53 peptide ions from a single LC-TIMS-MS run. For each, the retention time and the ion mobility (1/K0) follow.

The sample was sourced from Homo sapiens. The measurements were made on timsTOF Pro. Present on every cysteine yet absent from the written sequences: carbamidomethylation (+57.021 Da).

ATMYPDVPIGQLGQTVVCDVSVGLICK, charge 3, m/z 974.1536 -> 1/K0 1.140, RT 105.1 min
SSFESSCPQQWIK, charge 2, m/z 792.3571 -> 1/K0 1.031, RT 54.0 min
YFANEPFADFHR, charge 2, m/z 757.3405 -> 1/K0 1.010, RT 55.7 min
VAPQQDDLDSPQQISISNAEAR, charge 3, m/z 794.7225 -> 1/K0 0.979, RT 53.5 min
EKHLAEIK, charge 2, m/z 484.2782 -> 1/K0 0.840, RT 4.1 min
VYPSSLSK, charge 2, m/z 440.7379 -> 1/K0 0.792, RT 25.0 min
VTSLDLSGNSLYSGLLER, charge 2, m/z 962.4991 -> 1/K0 1.168, RT 82.4 min
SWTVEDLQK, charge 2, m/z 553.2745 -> 1/K0 0.888, RT 47.9 min
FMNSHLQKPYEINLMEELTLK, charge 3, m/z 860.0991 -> 1/K0 1.016, RT 77.5 min
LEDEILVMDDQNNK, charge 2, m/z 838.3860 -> 1/K0 1.057, RT 58.4 min
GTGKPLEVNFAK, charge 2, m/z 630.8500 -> 1/K0 0.969, RT 35.6 min
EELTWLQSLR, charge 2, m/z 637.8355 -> 1/K0 0.965, RT 74.2 min
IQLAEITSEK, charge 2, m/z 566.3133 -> 1/K0 0.906, RT 46.7 min
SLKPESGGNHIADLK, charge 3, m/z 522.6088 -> 1/K0 0.851, RT 27.7 min
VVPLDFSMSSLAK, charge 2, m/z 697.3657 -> 1/K0 0.985, RT 77.0 min
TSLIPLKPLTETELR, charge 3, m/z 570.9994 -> 1/K0 0.831, RT 69.0 min
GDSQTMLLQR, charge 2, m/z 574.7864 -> 1/K0 0.901, RT 37.0 min
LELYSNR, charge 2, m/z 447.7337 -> 1/K0 0.816, RT 32.1 min
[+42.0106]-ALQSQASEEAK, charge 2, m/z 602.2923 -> 1/K0 0.921, RT 32.9 min
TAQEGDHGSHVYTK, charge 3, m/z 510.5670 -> 1/K0 0.813, RT 1.4 min
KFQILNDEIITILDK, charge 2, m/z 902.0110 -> 1/K0 1.139, RT 87.7 min
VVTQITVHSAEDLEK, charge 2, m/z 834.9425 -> 1/K0 1.122, RT 44.1 min
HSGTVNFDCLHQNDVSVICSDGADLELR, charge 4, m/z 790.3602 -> 1/K0 1.009, RT 68.0 min
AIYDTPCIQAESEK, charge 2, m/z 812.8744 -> 1/K0 1.051, RT 46.5 min
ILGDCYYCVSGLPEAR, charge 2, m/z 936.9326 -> 1/K0 1.132, RT 66.3 min
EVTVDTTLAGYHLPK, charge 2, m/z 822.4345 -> 1/K0 1.098, RT 58.7 min
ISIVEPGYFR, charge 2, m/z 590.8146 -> 1/K0 0.919, RT 62.4 min
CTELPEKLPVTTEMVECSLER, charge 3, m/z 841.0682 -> 1/K0 0.961, RT 73.2 min
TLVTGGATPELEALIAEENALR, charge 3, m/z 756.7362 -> 1/K0 1.013, RT 94.3 min
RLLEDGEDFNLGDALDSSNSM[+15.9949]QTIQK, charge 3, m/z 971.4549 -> 1/K0 1.022, RT 69.4 min
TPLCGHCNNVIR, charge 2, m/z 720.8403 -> 1/K0 0.996, RT 26.4 min
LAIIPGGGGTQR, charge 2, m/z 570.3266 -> 1/K0 0.890, RT 43.3 min
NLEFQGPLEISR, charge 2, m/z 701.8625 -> 1/K0 0.977, RT 66.3 min
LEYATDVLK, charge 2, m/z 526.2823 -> 1/K0 0.891, RT 48.9 min
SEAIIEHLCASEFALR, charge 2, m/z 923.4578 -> 1/K0 1.137, RT 69.7 min
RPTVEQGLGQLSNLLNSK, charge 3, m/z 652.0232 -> 1/K0 0.867, RT 71.3 min
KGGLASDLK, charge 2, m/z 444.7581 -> 1/K0 0.805, RT 15.3 min
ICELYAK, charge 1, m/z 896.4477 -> 1/K0 1.155, RT 29.1 min
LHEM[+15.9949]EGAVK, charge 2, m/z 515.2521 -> 1/K0 0.859, RT 2.9 min
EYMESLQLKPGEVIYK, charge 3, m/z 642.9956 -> 1/K0 0.873, RT 62.6 min
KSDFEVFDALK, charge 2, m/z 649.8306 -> 1/K0 0.995, RT 61.1 min
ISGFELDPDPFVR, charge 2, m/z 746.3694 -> 1/K0 1.008, RT 81.3 min
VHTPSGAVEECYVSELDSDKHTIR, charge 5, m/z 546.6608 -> 1/K0 0.873, RT 47.8 min
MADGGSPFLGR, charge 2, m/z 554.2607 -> 1/K0 0.874, RT 42.5 min
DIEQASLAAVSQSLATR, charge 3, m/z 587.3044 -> 1/K0 0.912, RT 77.2 min
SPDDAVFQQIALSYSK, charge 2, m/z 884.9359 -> 1/K0 1.103, RT 76.3 min
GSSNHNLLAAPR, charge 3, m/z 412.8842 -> 1/K0 0.768, RT 24.9 min
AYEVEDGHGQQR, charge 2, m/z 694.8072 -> 1/K0 0.967, RT 15.9 min
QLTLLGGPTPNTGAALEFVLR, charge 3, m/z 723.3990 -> 1/K0 0.992, RT 99.5 min
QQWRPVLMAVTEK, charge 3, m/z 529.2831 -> 1/K0 0.851, RT 55.1 min
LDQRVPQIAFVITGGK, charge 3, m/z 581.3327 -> 1/K0 0.837, RT 69.5 min
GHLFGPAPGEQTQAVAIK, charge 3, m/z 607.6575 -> 1/K0 0.878, RT 47.4 min
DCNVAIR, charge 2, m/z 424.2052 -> 1/K0 0.770, RT 23.7 min